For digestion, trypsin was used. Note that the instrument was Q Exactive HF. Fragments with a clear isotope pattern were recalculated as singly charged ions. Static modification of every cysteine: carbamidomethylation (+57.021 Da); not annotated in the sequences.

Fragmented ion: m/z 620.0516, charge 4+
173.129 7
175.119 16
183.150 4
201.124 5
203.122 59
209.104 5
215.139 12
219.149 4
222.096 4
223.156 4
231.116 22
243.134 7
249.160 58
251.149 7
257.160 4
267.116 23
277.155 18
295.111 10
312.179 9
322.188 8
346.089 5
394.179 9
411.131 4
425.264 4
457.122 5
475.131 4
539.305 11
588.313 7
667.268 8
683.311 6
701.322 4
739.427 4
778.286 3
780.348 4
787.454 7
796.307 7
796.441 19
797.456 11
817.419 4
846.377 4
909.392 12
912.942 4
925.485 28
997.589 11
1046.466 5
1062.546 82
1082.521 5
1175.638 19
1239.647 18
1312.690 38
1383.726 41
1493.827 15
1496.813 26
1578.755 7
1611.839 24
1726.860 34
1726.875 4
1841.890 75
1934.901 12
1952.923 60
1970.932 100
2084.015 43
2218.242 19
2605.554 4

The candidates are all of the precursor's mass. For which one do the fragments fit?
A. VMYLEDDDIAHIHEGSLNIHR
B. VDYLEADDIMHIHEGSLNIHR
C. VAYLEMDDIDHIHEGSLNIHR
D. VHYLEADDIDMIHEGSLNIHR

Which one? A, VMYLEDDDIAHIHEGSLNIHR. Matching b and y ions: 20 for A, 11 for B, 11 for C and 10 for D.

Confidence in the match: 99%
Fragment ions:
- y1, 175.12
- y2, 312.18
- y3, 425.26
- y4, 539.31
- y6, 739.43
- y7, 796.44
- y8, 925.49
- y9, 1062.55
- y10, 1175.64
- y10^2, 588.31
- y11, 1312.69
- y12, 1383.73
- y13, 1496.81
- y14, 1611.84
- y15, 1726.86
- y16, 1841.89
- y17, 1970.93
- y18, 2084.02
- b2, 231.12
- b3, 394.18
- y16-17^2, 912.94
- y17-18, 1952.92
- a2, 203.12
- internal SL-28, 173.13
- internal SL, 201.12
- internal AH, 209.10
- internal LE-28, 215.14
- internal HI-28, 223.16
- internal LE, 243.13
- internal YL-28, 249.16
- internal HI, 251.15
- internal MY-28, 267.12
- internal YL, 277.16
- internal MY, 295.11
- internal IAH, 322.19
- internal DDD, 346.09
- internal EDDD, 475.13